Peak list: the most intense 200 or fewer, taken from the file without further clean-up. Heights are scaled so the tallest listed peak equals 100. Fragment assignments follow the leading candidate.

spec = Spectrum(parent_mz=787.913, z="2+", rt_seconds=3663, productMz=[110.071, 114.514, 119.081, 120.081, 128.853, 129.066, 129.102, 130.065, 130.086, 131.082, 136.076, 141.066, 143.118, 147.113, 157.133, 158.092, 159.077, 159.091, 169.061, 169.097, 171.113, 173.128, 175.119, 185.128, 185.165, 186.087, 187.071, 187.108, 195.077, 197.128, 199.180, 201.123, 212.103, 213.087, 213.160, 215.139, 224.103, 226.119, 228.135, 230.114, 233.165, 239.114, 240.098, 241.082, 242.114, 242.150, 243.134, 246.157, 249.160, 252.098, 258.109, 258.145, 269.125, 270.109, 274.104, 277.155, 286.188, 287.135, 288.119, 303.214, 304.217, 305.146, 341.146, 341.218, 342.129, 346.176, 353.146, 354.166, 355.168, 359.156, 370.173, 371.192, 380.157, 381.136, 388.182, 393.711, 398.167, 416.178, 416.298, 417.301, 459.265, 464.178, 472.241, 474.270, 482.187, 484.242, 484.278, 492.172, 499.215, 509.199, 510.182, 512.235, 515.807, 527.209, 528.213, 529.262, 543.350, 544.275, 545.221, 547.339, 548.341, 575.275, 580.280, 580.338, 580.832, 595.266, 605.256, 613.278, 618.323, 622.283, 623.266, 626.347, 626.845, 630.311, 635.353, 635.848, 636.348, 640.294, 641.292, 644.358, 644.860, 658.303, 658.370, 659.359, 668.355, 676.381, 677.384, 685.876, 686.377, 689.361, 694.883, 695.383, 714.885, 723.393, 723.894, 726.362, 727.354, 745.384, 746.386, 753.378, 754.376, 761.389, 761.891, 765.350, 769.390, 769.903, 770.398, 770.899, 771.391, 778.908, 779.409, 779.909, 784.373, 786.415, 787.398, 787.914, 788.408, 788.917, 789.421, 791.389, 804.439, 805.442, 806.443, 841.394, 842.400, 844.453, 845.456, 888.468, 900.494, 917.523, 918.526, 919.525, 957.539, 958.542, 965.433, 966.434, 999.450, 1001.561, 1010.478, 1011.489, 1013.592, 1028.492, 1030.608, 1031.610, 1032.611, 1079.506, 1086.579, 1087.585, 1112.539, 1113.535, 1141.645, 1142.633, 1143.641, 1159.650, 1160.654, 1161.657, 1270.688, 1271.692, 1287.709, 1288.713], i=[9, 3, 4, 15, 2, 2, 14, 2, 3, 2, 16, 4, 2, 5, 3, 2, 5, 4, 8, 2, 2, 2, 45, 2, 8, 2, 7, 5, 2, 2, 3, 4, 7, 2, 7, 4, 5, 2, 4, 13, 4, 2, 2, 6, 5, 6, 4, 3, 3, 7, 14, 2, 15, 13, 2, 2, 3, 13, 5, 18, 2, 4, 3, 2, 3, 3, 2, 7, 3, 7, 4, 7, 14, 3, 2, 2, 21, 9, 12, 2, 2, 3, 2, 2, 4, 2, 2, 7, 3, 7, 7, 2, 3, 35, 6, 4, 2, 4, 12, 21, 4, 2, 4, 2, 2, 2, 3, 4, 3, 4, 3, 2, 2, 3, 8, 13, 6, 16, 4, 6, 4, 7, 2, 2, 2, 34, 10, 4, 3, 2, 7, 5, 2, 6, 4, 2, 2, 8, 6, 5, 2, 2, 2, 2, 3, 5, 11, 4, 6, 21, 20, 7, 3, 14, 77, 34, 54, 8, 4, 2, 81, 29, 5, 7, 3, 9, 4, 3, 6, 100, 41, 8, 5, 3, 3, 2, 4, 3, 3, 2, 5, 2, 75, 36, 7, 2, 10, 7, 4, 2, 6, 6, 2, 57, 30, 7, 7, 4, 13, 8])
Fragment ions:
| m/z | ion |
|---|---|
| 158.092 | y1-NH3 |
| 159.077 | a2 |
| 169.061 | b2-H2O |
| 175.119 | y1 |
| 187.071 | b2 |
| 212.103 | internal-TQ-H2O |
| 215.139 | internal-EL-CO |
| 230.114 | internal-TQ |
| 240.098 | internal-QE-H2O |
| 242.150 | internal-LQ |
| 243.134 | internal-EL |
| 258.109 | internal-QE |
| 269.125 | internal-GTQ-H2O |
| 270.109 | b3-H2O |
| 286.188 | y2-NH3 |
| 287.135 | internal-GTQ |
| 288.119 | b3 |
| 303.214 | y2 |
| 304.217 | y2 iso1 |
| 341.146 | internal-TQE-H2O |
| 359.156 | internal-TQE |
| 371.192 | internal-QEL |
| 388.182 | a4 |
| 398.167 | b4-H2O |
| 416.178 | b4 |
| 416.298 | y3 |
| 417.301 | y3 iso1 |
| 459.265 | y7++ |
| 472.241 | internal-TQEL |
| 484.278 | internal-QELL |
| 515.807 | y8++ |
| 527.209 | b5-H2O |
| 528.213 | b5-H2O iso1 |
| 545.221 | b5 |
| 547.339 | y4 |
| 548.341 | y4 iso1 |
| 630.311 | a6 |
| 635.353 | y10-H2O++ |
| 635.848 | y10-NH3++ |
| 636.348 | y10-NH3++ iso1 |
| 640.294 | b6-H2O |
| 641.292 | b6-H2O iso1 |
| 644.358 | y10++ |
| 644.860 | y10++ iso1 |
| 658.303 | b6 |
| 658.370 | y5-H2O |
| 659.359 | y5-NH3 |
| 676.381 | y5 |
| 677.384 | y5 iso1 |
| 685.876 | y11-H2O++ |
| 686.377 | y11-H2O++ iso1 |
| 694.883 | y11++ |
| 695.383 | y11++ iso1 |
| 714.885 | y12-NH3++ |
| 723.393 | y12++ |
| 723.894 | y12++ iso1 |
| 753.378 | b7-H2O |
| 754.376 | b7-H2O iso1 |
| 771.391 | b7 |
| 778.908 | p-H2O++ |
| 779.409 | p-H2O++ iso1 |
| 779.909 | p-H2O++ iso2 |
| 787.914 | p++ |
| 788.408 | p++ iso1 |
| 804.439 | y6 |
| 805.442 | y6 iso1 |
| 806.443 | y6 iso2 |
| 900.494 | y7-NH3 |
| 917.523 | y7 |
| 918.526 | y7 iso1 |
| 919.525 | y7 iso2 |
| 1010.478 | b9-H2O |
| 1011.489 | b9-H2O iso1 |
| 1028.492 | b9 |
| 1030.608 | y8 |
| 1031.610 | y8 iso1 |
| 1032.611 | y8 iso2 |
| 1141.645 | y9-H2O |
| 1142.633 | y9-NH3 |
| 1143.641 | y9-NH3 iso1 |
| 1159.650 | y9 |
| 1160.654 | y9 iso1 |
| 1161.657 | y9 iso2 |
| 1270.688 | y10-NH3 |
| 1271.692 | y10-NH3 iso1 |
| 1287.709 | y10 |
| 1288.713 | y10 iso1 |
Proposed peptides:
- EGTQELLQEMIKR	firm
PTMs: none | Calculated monoisotopic mass: 1573.8134 Da | Matched intensity: 68% | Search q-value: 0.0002 | Precursor neutral mass: 1573.811 Da

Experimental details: Protease used: trypsin. MS2 spectra: HCD, acquired on Orbitrap Exploris 480.